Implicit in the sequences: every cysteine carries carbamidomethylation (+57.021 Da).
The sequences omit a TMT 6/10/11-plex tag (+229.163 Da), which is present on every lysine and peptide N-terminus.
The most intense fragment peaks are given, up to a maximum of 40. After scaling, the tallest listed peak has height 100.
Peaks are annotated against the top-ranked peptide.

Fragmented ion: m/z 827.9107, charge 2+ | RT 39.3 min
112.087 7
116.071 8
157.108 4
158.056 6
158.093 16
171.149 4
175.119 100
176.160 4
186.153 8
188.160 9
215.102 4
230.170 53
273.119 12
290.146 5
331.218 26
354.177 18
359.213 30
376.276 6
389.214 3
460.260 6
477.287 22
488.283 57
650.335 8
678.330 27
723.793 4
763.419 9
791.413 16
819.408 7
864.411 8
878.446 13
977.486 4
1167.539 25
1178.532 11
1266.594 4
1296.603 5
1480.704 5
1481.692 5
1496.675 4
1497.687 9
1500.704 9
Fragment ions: 112.09 -> imm(R-NH3), 157.11 -> y1-H2O+, 158.09 -> y1-NH3+, 175.12 -> y1+, 215.10 -> int DV, 230.17 -> whole tag, 273.12 -> y2-NH3+, 290.15 -> y2+, 331.22 -> a1+, 359.21 -> b1+, 389.21 -> y3+, 460.26 -> b2+, 488.28 -> y4+, 650.34 -> a3+, 678.33 -> b3+, 763.42 -> a4+, 791.41 -> b4+, 864.41 -> y8+, 878.45 -> b5+, 977.49 -> y9+, 1167.54 -> b8+, 1178.53 -> y10-NH3+, 1266.59 -> b9+, 1296.60 -> y11+, 1480.70 -> b11+
ID: ETW(+31.99)LSSSDVVDR
Confidence: probable
Could also be: nothing close
Modified residues: dioxidation on W3 | Elemental formula: C67[13C]4H112N17[15N]O27 | Calculated mass: 1653.8049 Da | Intensity explained: 79% | Cleavages seen: 9 of 11 | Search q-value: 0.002 | Measured neutral mass: 1653.807 Da

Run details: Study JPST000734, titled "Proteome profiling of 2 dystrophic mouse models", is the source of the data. The material is from Mus musculus. Conditions of this sample: strain: C57BL/6 background; material: tibialis anterior muscle; health: mixed: healthy and Duchenne muscular dystrophy models; time: 80 weeks of age; multiplexed genotypes: wild type, mdx, mdx52 (3 mice each); fraction: IEF fraction 16. Peptides were generated by digestion with trypsin. Instrument and fragmentation method: Q Exactive, HCD.